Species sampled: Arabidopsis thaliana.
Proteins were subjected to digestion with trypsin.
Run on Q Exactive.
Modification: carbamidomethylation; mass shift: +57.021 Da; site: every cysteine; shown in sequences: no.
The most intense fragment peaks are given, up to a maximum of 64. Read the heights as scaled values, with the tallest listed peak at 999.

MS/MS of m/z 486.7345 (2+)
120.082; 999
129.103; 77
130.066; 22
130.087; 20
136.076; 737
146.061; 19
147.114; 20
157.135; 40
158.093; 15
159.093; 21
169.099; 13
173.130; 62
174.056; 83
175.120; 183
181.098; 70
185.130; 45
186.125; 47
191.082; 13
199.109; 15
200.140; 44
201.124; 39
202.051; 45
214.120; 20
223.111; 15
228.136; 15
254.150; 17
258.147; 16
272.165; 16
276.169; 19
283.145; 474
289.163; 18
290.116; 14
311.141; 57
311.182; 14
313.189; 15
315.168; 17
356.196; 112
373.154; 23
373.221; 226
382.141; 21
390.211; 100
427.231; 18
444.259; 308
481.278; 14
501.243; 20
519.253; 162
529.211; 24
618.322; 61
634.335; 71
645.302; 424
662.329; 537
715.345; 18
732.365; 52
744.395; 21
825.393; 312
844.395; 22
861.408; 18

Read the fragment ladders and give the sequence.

Charge 2+ and m/z 486.7345 put the neutral mass of the precursor at 971.454 Da.

For the y series, read from the C-terminus and start from water plus a proton (19.018):
y1 175.120: +156.102 = R
y2 276.169: +101.049 = T
y3 373.221: +97.052 = P
y4 444.259: +71.038 = A
y ion 662.329: +218.070 = a gap that could be A + M(+15.99), or M + S
y ion 825.393: +163.064 = Y
The gap from the last y ion to the whole peptide (MH+) is 147.07, which corresponds to F

b ions, from the N-terminus, starting at a proton (1.007):
b2 311.141: +310.134 = a gap that could be F + Y
b ion 529.211: +218.070 = a gap that could be A + M(+15.99), or M + S

Together the steps give FY[218.070]APTR, with each open stretch written as its mass.

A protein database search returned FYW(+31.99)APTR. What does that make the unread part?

218.070 = W(+31.99) (calculated 218.069)
Calculated mass 971.450 Da; observed 971.454 Da.

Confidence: strong, 90%
Interpreted peaks:
imm(F)	120.08
imm(Y)	136.08
y5	662.33
a2	283.15
y5-NH3	645.30
y6	825.39
y4	444.26
y3	373.22
y1	175.12
y3-NH3	356.20
PT-H2O internal	181.10
b2	311.14
b3	529.21
imm(W)	159.09
YW(+31.99) internal	382.14
y4-NH3²⁺	214.12
y2	276.17
y4-NH3	427.23
PT internal	199.11
y1-NH3	158.09
W(+31.99)A internal	290.12
AP internal	169.10